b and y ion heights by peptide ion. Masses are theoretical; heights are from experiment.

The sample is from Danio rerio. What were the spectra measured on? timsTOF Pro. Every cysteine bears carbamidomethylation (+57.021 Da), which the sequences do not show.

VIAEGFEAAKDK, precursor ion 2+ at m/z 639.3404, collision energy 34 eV
```text
213.160/32 "b2"
262.140/45 "y2"
284.197/178 "b3"
390.235/304 "y3"
413.239/75 "b4"
461.272/293 "y4"
470.261/37 "b5"
532.309/495 "y5"
617.329/77 "b6"
661.352/251 "y6"
746.372/93 "b7"
808.420/152 "y7"
817.409/60 "b8"
865.441/999 "y8"
888.446/12 "b9"
994.484/466 "y9"
1065.521/351 "y10"
1131.568/12 "b11"
1178.605/115 "y11"
```

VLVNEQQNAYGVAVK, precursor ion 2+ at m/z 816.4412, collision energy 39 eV
```text
213.160/220 "b2"
246.181/316 "y2"
312.228/845 "b3"
317.218/999 "y3"
416.287/500 "y4"
426.271/279 "b4"
473.308/874 "y5"
555.314/500 "b5"
636.372/566 "y6"
683.372/360 "b6"
707.409/213 "y7"
811.431/287 "b7"
821.452/316 "y8"
925.474/250 "b8"
949.510/316 "y9"
996.511/88 "b9"
1077.569/375 "y10"
1206.611/95 "y11"
1216.596/345 "b11"
1320.654/316 "y12"
1419.723/154 "y13"
```

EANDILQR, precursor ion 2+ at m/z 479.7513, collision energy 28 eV
```text
303.178/219 "y2"
315.130/48 "b3"
416.262/999 "y3"
430.157/65 "b4"
529.346/617 "y4"
543.241/50 "b5"
644.373/280 "y5"
758.416/217 "y6"
829.453/57 "y7"
```

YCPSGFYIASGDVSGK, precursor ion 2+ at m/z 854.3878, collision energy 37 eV
```text
291.166/184 "y3"
324.101/999 "b2"
390.235/184 "y4"
421.154/60 "b3"
505.262/50 "y5"
562.283/204 "y6"
565.208/89 "b5"
649.315/94 "y7"
712.276/209 "b6"
720.352/99 "y8"
833.436/109 "y9"
875.339/119 "b7"
988.423/154 "b8"
996.500/45 "y10"
1143.568/184 "y11"
1200.589/204 "y12"
1287.622/124 "y13"
1384.674/45 "y14"
```

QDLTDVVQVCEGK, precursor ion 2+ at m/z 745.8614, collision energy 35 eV
```text
204.134/403 "y2"
244.093/919 "b2"
333.177/999 "y3"
357.177/886 "b3"
458.225/774 "b4"
493.208/306 "y4"
573.251/467 "b5"
592.276/387 "y5"
672.320/516 "b6"
720.334/338 "y6"
771.388/419 "b7"
819.403/886 "y7"
899.447/161 "b8"
918.471/370 "y8"
998.515/758 "b9"
1033.498/644 "y9"
1134.546/177 "y10"
1247.630/145 "y11"
```

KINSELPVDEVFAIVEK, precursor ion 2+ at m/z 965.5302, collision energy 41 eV
```text
242.186/401 "b2"
276.155/137 "y2"
375.224/294 "y3"
443.261/441 "b4"
488.308/529 "y4"
559.345/98 "y5"
572.304/108 "b5"
685.388/999 "b6"
706.413/372 "y6"
782.441/108 "b7"
805.482/196 "y7"
881.509/529 "b8"
934.524/186 "y8"
996.536/353 "b9"
1049.551/196 "y9"
1125.579/118 "b10"
1224.647/186 "b11"
1245.672/382 "y11"
1442.753/186 "b13"
1487.799/206 "y13"
1555.837/88 "b14"
1574.831/206 "y14"
```

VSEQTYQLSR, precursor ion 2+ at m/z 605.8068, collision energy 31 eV
```text
262.151/500 "y2"
316.150/385 "b3"
375.235/905 "y3"
444.209/135 "b4"
503.294/416 "y4"
545.257/104 "b5"
666.357/999 "y5"
767.405/666 "y6"
895.463/208 "y7"
1024.506/260 "y8"
1111.538/281 "y9"
```